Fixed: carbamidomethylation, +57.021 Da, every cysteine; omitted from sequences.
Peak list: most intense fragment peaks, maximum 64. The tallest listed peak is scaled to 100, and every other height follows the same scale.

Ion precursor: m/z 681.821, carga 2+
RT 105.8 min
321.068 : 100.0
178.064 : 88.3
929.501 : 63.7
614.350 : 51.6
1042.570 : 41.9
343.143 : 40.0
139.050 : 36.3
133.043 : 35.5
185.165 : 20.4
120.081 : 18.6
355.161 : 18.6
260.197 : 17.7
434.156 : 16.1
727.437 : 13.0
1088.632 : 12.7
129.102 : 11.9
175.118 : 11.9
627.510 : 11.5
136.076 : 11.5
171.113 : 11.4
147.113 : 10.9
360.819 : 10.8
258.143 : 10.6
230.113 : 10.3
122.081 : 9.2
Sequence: CCISDLPAADLK
Probability: 0.99
Modified residues: only the fixed ones | Chemical formula: C56H95N15O20S2 | Theoretical neutral mass: 1361.6319 Da | Explained intensity: 56% | Source protein: Phosphoglycerate kinase (PGK3, B8LCH6) | Residues the ladder does not order: S4-D5, P7-D10
Matched peaks: y1-18 129.102, a1 133.043, y1 147.113, y2 260.197, b2 321.068, int PAAD 355.161, b3 434.156, y6 614.350, y7 727.437, y9 929.501, y10 1042.570

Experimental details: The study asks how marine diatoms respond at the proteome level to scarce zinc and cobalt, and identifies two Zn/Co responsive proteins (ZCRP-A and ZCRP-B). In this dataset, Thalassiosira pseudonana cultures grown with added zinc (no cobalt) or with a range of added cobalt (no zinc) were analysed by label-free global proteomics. Experimental condition: organism: Thalassiosira pseudonana; strain: CCMP1335; material: whole cells; treatment: zinc added (no cobalt); time: log phase; medium: EDTA-buffered trace metal seawater medium. Protein digestion was performed with trypsin. Spectra were acquired on Q Exactive.